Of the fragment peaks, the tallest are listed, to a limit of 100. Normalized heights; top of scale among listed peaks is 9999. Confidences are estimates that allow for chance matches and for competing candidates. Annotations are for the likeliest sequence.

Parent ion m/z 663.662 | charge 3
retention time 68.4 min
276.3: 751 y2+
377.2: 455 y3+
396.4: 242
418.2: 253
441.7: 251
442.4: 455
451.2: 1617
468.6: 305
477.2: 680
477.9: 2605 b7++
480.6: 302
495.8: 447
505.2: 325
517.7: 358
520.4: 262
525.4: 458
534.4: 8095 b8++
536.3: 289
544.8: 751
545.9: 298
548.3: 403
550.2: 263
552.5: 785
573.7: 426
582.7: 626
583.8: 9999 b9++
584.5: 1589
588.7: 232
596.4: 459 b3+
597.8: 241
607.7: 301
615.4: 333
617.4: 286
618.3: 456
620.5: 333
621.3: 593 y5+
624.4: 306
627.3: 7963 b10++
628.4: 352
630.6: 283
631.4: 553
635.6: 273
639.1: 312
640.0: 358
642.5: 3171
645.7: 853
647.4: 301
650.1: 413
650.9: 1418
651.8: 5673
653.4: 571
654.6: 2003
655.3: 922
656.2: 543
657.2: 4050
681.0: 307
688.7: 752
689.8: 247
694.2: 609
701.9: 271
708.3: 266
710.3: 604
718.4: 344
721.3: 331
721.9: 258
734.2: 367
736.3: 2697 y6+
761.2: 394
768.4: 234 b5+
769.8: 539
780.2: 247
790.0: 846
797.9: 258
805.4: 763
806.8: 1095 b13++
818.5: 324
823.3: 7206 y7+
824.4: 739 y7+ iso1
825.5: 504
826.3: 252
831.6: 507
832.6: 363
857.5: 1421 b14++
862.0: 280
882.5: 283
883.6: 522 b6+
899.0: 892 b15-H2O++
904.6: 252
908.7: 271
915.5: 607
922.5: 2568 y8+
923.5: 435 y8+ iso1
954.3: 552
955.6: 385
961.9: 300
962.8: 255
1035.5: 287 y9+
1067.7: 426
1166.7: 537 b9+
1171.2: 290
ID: [+304.2071]-FGSTADALVSDDETTR (confidence 99%)
Formula: C77[13C]7H134N20[15N]2O33; Backbone bonds with an ion: 10 of 15; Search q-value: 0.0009; Protein: Transport and Golgi organization protein 1 homolog (MIA3, Q5JRA6); Location: 279-294; Organism: Homo sapiens; Precursor neutral mass: 1987.964 Da; Residues whose order the peaks leave open: F1-S3, T4-A5, D12-E13, T15-R16

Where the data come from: This sample is of Homo sapiens origin. The study maps ERK-dependent protein and phosphosite changes in KRAS mutant pancreatic cancer cell lines treated with the selective ERK1/2 inhibitor SCH772984 or DMSO for 1 and 24 h. Each cell line forms one TMTpro 16-plex set (quadruplicates per condition and time), fractionated by high-pH reversed phase and analysed for global proteome and Fe-NTA/TiO2-enriched phosphoproteome. Experimental condition: material: cultured cells; health: pancreatic ductal adenocarcinoma (KRAS mutant); extract: total peptides (global proteome); multiplexed conditions: SCH772984 1 uM vs vehicle (DMSO), 1 h and 24 h; fraction: 8. The digest was prepared with trypsin. Spectra were acquired by CID fragmentation; the instrument was Orbitrap Fusion Lumos. Low-resolution MS/MS; allow 0.5 m/z on fragment masses.